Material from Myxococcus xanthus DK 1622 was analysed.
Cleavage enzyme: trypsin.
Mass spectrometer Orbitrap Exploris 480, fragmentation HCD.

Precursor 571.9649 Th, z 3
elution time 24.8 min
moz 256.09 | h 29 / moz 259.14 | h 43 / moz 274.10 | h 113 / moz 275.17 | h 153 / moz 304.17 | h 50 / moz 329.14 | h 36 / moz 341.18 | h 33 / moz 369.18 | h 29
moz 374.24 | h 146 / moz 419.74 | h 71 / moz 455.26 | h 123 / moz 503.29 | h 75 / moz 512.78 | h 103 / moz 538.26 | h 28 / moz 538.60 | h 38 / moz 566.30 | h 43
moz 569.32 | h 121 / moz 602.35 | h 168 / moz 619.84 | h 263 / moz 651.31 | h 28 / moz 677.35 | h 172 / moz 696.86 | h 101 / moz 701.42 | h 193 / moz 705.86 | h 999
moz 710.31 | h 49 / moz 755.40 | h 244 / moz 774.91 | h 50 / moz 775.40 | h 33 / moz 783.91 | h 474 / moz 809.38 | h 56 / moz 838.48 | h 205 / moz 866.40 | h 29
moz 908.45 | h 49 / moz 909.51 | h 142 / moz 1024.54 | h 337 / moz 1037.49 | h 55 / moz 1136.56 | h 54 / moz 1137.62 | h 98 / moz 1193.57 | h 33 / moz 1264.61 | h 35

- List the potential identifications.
    FGVGDTIDAHVVEVGAK 99%

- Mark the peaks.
  256.09: internal GDT-H2O; 274.10: internal GDT; 275.17: y3; 304.17: b3; 329.14: internal GVGD; 374.24: y4; 419.74: y8++; 455.26: y9++; 503.29: y5; 512.78: y10++; 569.32: y11++; 602.35: y6; 619.84: y12++; 677.35: y13++; 696.86: y14-H2O++; 701.42: y7; 705.86: y14++; 755.40: y15++; 774.91: y16-H2O++; 783.91: y16++; 838.48: y8; 909.51: y9; 1024.54: y10

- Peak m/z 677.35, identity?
  m/z 677.35: y13++, the last 13 residues (DTIDAHVVEVGAK), charge 2+.

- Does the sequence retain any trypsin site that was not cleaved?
  The peptide contains none.

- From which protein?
  Ribosomal protein S1 family protein (MXAN_3559, Q1D6H1), residues 118 to 134.